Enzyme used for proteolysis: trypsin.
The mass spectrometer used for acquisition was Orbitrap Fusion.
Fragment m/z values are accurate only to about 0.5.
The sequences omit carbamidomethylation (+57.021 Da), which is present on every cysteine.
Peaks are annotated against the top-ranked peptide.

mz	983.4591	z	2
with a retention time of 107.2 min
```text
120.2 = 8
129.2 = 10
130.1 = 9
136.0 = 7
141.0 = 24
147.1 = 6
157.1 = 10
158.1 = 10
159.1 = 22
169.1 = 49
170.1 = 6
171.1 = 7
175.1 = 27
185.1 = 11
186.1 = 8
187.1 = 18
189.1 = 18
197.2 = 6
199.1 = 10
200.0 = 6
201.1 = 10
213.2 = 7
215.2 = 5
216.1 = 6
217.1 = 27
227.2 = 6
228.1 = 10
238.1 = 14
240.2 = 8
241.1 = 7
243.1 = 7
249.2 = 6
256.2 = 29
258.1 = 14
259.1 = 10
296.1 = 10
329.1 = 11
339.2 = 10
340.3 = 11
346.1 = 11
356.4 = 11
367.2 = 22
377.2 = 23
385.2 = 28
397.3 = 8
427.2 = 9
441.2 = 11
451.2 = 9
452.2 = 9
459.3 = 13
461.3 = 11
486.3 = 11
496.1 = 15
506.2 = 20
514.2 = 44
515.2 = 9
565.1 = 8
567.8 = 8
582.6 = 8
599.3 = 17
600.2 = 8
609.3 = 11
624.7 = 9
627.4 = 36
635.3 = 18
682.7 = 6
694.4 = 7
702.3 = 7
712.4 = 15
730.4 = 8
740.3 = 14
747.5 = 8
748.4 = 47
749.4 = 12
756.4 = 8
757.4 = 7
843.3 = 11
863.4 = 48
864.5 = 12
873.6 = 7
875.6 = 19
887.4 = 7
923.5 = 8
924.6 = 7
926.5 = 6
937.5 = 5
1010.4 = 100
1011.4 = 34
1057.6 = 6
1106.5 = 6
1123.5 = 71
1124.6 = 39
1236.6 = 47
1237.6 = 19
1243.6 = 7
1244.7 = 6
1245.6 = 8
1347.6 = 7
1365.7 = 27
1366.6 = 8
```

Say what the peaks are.
- 175.1: y1
- 377.2: y3
- 506.2: y4
- 635.3: y5
- 748.4: y6
- 863.4: y7
- 1010.4: y8
- 1123.5: y9
- 1236.6: y10
- 1365.7: y11
- 875.6: y15++
- 217.1: b2
- 385.2: b4
- 843.3: b8
- 157.1: y1-H2O
- 158.1: y1-NH3
- 1106.5: y9-NH3
- 1347.6: y11-H2O
- 199.1: b2-H2O
- 296.1: b3-H2O
- 367.2: b4-H2O
- 712.4: b7-H2O
- 189.1: a2
- 702.3: a7
- 730.4: b7 or y6-H2O
- 120.2: imm(F)
- 749.4: y6 iso1
- 864.5: y7 iso1
- 1011.4: y8 iso1
- 1124.6: y9 iso1
- 1237.6: y10 iso1
- 1366.6: y11 iso1

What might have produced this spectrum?
SEPASEELLFDIEEAMR
Estimated probability: 98%